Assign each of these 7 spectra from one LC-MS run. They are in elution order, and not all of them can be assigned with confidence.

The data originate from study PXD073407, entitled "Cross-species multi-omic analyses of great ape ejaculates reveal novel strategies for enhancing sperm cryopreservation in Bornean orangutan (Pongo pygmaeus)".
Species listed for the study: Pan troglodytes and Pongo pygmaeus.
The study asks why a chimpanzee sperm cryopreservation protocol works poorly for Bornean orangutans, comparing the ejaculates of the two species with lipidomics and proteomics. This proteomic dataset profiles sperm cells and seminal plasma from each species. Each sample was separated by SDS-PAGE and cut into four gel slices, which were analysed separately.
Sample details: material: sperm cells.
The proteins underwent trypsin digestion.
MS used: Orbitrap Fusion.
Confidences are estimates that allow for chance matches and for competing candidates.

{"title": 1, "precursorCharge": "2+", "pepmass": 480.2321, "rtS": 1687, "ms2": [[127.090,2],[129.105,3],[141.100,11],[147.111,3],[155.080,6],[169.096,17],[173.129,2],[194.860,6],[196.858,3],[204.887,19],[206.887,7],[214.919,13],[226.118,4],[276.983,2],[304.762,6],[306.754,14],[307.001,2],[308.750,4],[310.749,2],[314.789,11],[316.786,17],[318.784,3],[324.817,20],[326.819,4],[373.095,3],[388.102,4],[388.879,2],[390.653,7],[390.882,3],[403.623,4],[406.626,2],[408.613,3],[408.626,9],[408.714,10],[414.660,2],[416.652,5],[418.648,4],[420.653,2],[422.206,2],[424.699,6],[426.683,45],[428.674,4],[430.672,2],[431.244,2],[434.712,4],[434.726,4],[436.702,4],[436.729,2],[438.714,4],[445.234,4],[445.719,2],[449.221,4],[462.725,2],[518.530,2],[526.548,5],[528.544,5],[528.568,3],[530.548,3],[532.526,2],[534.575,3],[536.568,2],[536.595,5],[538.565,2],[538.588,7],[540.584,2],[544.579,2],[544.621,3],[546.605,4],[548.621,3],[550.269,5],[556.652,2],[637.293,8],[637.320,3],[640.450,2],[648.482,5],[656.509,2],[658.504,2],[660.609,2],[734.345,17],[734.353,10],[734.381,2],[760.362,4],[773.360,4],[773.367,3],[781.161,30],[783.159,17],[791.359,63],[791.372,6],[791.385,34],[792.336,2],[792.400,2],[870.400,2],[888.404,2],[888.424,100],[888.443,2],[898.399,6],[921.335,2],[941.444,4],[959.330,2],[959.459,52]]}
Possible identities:
1) APGPSTC[Propionamide]QK [70%]
Peak identities: 888.424: y(8); 959.459: precursor; 169.096: b(2); 141.100: a(2); 734.353: y(6); 637.293: y(5); 791.372: y(7); 550.269: y(4); 226.118: b(3); 449.221: y(3); 773.360: y(7)-18; 147.111: y(1); 870.400: y(8)-18

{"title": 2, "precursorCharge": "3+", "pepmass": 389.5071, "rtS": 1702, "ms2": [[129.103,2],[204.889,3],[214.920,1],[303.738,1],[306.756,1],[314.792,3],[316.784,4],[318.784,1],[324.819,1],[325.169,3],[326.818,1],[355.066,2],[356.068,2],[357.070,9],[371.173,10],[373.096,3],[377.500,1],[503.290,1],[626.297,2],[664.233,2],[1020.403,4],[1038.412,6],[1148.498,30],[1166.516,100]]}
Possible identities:
1) ERQPDEAVGK, carrying a calcium ion in place of two protons (+37.947 Da) at an undetermined site [25%]
Peak identities: 1166.516: precursor; 1020.403: b(9); 664.233: b(5); 129.103: y(1)-18; 503.290: y(5)

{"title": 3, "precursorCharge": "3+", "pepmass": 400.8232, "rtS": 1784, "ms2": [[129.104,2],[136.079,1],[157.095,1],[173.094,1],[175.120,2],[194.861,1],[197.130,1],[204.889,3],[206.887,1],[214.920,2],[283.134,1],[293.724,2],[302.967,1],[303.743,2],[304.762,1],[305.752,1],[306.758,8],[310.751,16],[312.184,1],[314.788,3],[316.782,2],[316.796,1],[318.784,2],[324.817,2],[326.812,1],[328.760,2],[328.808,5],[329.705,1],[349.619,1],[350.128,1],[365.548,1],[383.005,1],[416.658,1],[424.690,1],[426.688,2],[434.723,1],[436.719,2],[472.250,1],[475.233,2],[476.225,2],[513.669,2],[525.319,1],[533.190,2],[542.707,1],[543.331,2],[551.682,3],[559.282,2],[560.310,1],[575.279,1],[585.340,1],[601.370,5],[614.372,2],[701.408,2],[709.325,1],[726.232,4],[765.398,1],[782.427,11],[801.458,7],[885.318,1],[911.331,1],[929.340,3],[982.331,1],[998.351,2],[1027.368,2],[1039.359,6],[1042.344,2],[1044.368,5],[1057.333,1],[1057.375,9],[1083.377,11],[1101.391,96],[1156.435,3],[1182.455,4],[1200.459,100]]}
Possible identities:
1) VGDTEGEYHR and a calcium ion in place of two protons (+37.947 Da), position not fixed by the fragments [80%]
Peak identities: 1200.459: precursor; 1101.391: y(9); 1083.377: y(9)-18; 1044.368: y(8); 726.232: b(7); 929.340: y(7); 475.233: y(3); 175.120: y(1); 513.669: b(9)^2+; 129.104: a(2); 911.331: y(7)-18; 350.128: y(5)^2+; 157.095: b(2)

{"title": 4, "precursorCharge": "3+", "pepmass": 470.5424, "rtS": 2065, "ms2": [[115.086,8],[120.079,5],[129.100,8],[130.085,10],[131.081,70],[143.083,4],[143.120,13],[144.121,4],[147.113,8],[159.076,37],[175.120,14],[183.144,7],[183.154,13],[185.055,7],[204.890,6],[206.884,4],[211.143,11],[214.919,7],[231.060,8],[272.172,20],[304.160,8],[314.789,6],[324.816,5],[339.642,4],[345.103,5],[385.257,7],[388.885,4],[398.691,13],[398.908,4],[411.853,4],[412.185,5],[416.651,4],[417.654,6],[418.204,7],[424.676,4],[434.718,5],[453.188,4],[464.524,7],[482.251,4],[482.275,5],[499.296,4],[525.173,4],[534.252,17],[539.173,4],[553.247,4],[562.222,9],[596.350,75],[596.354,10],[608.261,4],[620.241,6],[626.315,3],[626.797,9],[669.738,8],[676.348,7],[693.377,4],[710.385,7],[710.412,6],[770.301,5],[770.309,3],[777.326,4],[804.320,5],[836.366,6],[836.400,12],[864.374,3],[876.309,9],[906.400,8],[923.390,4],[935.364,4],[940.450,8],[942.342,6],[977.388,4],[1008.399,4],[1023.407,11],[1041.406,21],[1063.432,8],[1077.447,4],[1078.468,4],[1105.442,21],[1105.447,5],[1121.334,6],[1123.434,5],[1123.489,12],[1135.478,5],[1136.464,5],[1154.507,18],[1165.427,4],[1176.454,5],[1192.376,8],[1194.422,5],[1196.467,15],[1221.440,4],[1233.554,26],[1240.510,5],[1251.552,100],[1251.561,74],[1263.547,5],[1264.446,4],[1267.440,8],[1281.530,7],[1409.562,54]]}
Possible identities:
1) SAPIVGDQEQAEK + a calcium ion in place of two protons (+37.947 Da) (site open) [90%]
Peak identities: 1251.552: y(11); 131.081: a(2); 159.076: b(2); 1233.554: y(11)-18; 1041.406: y(9); 1154.507: y(10); 1023.407: y(9)-18; 130.085: y(1)-17; 1063.432: b(10); 147.113: y(1); 129.100: y(1)-18; 942.342: y(8); 935.364: b(9)

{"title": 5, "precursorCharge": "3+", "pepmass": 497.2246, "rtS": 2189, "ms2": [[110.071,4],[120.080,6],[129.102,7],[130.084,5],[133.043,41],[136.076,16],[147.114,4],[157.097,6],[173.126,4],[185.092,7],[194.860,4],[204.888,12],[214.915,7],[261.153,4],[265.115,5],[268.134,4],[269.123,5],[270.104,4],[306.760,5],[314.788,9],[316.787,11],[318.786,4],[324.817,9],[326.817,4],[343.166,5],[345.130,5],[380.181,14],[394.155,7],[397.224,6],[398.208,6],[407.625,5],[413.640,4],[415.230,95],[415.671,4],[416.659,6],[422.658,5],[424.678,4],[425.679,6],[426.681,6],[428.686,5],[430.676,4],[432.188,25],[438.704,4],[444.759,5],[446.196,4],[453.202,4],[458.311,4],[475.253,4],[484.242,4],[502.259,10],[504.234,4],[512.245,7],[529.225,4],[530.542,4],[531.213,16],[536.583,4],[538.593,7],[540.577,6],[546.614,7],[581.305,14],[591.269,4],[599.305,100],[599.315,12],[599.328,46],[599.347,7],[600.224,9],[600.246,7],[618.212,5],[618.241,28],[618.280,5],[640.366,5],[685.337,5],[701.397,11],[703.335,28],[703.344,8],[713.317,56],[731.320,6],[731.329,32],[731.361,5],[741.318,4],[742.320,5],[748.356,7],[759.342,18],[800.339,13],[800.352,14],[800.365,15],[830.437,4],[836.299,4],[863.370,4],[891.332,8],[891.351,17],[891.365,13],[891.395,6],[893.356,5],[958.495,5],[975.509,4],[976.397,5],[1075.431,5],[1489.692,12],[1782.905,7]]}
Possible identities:
1) C[Pyro-carbamidomethyl]LHHSIC[Carbamidomethyl]PSPGNK [70%]
Peak identities: 415.230: y(4); 713.317: b(6)-18; 133.043: immonium C(cam); 731.329: b(6); 703.335: a(6); 618.241: b(5); 759.342: y(7); 531.213: b(4); 581.305: y(6)-18; 380.181: y(7)^2+; 891.365: b(7); 599.315: y(6); 502.259: y(5); 600.224: b(5)-18; 394.155: b(3); 129.102: y(1)-18; 398.208: y(4)-17; 269.123: internal-PGN; 130.084: y(1)-17; 742.320: y(7)-17; 1075.431: b(9); 147.114: y(1); 484.242: y(5)-18; 110.071: immonium H; 261.153: y(2); 529.225: b(9)-18^2+; 863.370: a(7)

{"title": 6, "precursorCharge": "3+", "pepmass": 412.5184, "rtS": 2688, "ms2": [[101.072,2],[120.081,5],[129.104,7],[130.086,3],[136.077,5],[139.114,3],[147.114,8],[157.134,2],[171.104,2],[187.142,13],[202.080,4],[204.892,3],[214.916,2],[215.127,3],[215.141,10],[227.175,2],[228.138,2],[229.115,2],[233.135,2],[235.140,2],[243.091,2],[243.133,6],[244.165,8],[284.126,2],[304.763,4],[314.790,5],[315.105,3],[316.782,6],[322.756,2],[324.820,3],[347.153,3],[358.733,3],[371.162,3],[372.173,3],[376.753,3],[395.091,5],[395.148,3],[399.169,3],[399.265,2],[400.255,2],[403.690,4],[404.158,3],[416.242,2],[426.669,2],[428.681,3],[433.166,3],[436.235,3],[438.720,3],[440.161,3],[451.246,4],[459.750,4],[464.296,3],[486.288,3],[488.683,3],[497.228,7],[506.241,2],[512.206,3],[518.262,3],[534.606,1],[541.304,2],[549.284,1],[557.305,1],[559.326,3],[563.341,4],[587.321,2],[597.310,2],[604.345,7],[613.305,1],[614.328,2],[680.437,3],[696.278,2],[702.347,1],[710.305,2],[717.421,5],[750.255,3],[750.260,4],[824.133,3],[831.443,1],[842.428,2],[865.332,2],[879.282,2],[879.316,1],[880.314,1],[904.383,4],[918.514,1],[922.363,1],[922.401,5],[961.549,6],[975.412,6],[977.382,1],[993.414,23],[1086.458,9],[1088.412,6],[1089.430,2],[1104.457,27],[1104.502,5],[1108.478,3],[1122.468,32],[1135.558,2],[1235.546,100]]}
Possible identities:
1) LEAPDADELPK plus a calcium ion in place of two protons (+37.947 Da), site not determined [90%]
Peak identities: 1235.546: precursor; 1122.468: y(10); 1104.457: y(10)-18; 993.414: y(9); 215.141: a(2); 244.165: y(2); 147.114: y(1); 129.104: y(1)-18; 975.412: y(9)-18; 243.133: b(2); 922.401: y(8); 750.260: b(7); 904.383: y(8)-18; 486.288: y(4); 130.086: y(1)-17; 404.158: y(7)-18^2+; 1089.430: b(10); 710.305: y(6); 235.140: y(4)-17^2+; 879.316: b(8)

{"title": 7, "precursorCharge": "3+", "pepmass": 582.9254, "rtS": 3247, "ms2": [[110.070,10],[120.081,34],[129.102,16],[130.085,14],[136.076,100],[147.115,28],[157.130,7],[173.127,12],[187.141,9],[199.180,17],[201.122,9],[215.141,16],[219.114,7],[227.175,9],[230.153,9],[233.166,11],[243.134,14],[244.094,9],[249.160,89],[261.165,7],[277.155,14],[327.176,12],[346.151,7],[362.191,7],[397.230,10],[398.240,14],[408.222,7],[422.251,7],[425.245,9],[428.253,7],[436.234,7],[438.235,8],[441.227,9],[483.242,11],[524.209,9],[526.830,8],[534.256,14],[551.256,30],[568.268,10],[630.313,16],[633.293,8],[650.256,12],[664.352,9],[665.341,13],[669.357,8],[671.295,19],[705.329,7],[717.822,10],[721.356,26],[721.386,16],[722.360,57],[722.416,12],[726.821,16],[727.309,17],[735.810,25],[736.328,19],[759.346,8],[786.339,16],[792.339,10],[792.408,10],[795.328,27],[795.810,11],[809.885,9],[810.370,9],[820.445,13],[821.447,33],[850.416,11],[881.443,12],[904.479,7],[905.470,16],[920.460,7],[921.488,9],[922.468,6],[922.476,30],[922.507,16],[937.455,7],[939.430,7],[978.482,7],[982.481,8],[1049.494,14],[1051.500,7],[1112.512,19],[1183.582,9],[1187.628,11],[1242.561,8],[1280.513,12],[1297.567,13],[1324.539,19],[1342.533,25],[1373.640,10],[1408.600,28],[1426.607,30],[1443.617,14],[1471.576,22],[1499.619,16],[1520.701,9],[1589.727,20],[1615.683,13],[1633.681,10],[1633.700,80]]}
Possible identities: unassigned